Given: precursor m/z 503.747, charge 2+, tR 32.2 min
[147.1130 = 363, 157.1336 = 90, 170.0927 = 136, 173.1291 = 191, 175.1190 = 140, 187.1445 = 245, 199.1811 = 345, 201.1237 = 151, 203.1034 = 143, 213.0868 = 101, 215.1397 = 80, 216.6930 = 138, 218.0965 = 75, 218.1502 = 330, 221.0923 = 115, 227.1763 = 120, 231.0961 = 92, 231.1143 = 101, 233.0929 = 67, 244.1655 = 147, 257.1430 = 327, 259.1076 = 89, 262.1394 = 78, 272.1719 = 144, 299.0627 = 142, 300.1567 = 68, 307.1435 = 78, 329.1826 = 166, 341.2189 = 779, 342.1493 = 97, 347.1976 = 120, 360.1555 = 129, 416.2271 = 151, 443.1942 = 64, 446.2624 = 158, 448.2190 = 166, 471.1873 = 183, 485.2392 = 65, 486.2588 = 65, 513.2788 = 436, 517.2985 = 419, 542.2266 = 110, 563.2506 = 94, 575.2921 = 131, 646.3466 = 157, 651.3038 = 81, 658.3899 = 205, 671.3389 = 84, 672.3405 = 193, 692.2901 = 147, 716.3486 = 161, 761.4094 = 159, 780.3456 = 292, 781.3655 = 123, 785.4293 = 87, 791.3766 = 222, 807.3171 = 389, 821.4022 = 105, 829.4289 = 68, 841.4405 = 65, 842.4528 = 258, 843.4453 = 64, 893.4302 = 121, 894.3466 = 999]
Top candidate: NMSVAEVEK (prob. 65%) / TVC(cam)ERWR (prob. 5%)
More than one sequence is compatible with the scan.
Measured neutral mass: 1005.479 Da
Assigned peaks under the best match:
147.1130	y1
218.0965	a2
329.1826	y6-NH3++
486.2588	y4-H2O
575.2921	y5
761.4094	y7
Probable co-eluting peptide: YGINTDPPK [z=2] - b2 221.0923, y2 244.1655, y3 341.2189, b4 448.2190, y6 671.3389, y8 841.4405

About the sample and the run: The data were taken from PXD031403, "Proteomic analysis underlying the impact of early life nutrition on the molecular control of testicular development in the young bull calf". The analysed material came from Bos taurus. Recorded for this sample: material: testes parenchyma. Protein digestion was performed with trypsin. Run on Q Exactive, fragmented with HCD.